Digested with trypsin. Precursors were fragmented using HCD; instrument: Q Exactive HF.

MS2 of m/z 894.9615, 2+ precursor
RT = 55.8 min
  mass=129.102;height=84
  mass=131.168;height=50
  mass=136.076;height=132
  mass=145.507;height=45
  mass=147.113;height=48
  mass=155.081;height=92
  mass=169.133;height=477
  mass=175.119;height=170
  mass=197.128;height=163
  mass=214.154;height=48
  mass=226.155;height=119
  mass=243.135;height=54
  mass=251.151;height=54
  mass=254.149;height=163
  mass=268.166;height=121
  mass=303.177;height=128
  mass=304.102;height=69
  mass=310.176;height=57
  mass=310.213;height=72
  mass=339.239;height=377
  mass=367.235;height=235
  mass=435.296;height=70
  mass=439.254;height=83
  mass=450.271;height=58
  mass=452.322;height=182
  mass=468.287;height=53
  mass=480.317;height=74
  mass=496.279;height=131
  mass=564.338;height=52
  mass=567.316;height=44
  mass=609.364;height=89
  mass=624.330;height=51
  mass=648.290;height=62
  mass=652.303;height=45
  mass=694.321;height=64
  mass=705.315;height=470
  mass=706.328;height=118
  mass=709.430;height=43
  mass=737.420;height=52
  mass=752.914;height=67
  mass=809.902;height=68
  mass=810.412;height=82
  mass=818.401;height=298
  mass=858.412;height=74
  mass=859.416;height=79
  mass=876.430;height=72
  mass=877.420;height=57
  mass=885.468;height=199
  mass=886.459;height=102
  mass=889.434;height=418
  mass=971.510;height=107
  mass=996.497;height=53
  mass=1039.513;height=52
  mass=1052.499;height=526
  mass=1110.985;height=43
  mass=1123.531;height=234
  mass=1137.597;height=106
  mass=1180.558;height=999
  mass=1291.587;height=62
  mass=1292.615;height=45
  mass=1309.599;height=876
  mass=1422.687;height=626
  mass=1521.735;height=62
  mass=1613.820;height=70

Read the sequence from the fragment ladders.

The precursor ion at m/z 894.9615 carries charge 2+, so its neutral mass is 1787.908 Da.

We read the y series from the C-terminus, starting from water plus a proton (19.018):
y1 175.119: +156.101 = R
y2 303.177: +128.058 = Q
y 648.290: +345.113 = a stretch of undetermined residues
y 705.315: +57.025 = G
y 818.401: +113.086 = L/I
y 889.434: +71.033 = A
y 1052.499: +163.065 = Y
y 1123.531: +71.032 = A
y 1180.558: +57.027 = G
y 1309.599: +129.041 = E
y 1422.687: +113.088 = L/I
MH+ minus the last y ion: 366.23 = a stretch of undetermined residues

b series | from N-terminus | start H+ (1.007):
b 268.166: +267.159 = a stretch of undetermined residues
b 367.235: +99.069 = V
b 480.317: +113.082 = L/I
b 609.364: +129.047 = E
b 737.420: +128.056 = a gap that could be Q, or A + G
b 971.510: +234.090 = a gap that could be A + Y, or F + S

These steps get as far as <gap 267.159>VLEGAYALG<gap 345.113>QR, leaving the gaps open. Mass does not tell L from I, so L stands for either.

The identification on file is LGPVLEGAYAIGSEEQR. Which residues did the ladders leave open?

LGP accounts for the 267.159 gap (calc. 267.158).
SEE accounts for the 345.113 gap (calc. 345.117).
Its calculated mass is 1787.905 Da, and the precursor gives 1787.908.

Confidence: confident, 99%
Annotated peaks: 1180.558: y11 | 1309.599: y12 | 1422.687: y13 | 1052.499: y9 | 169.133: internal PV-CO | 705.315: y6 | 889.434: y8 | 339.239: a4 | 818.401: y7 | 367.235: b4 | 1123.531: y10 | 452.322: a5 | 175.119: y1 | 197.128: internal PV | 254.149: internal GPV | 136.076: Imm-Y | 496.279: internal PVLEG | 303.177: y2 | 268.166: b3 | 971.510: b10 | 886.459: prec-NH3++ | 155.081: internal GP | 609.364: b6 | 439.254: internal PVLE | 480.317: b5 | 310.213: internal PVL | 809.902: y15++ | 1521.735: y14 | 1291.587: y12-H2O | 648.290: y5 | 243.135: internal LE | 737.420: b8 | 567.316: internal PVLEGA